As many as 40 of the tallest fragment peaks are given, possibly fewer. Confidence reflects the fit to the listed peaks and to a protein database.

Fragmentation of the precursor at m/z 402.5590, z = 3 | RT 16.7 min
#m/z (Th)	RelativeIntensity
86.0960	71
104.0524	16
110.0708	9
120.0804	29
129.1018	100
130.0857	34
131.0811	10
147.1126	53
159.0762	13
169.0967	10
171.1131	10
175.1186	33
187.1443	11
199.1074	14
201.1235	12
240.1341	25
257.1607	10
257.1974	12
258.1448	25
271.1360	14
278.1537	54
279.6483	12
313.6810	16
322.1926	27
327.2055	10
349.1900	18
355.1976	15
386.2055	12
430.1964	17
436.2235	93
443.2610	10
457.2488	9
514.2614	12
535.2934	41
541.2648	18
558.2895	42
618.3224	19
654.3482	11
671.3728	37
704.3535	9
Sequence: KKGEDIVSAMK
Certainty: near certain
Competing matches: n/a
Theoretical neutral mass: 1204.6486 Da | Precursor error: +5.5 ppm | Bonds covered: 8 of 10 | Protein's organism: Toxoplasma gondii | Order not fixed by the main ion series: G3-E4
Assignments:
imm(L/I)	86.0960
imm(M)	104.0524
b2++	129.1018
y1-NH3	130.0857
internal SA-CO	131.0811
y1	147.1126
internal SA	159.0762
internal VSA-H2O	240.1341
b2	257.1974
internal VSA	258.1448
b5-NH3++	271.1360
y2	278.1537
b5++	279.6483
y3	349.1900
internal KGED	430.1964
y4	436.2235
b4	443.2610
y5	535.2934
b5-NH3	541.2648
b5	558.2895
b6-NH3	654.3482
b6	671.3728

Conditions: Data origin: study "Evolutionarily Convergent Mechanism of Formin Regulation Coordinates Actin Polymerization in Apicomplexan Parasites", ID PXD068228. This sample is of Toxoplasma gondii ME49 origin. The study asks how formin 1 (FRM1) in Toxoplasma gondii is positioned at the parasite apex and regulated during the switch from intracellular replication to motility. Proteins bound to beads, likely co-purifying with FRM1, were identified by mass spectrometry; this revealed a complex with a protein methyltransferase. Protease: trypsin. Mass spectrometer used: Orbitrap Eclipse.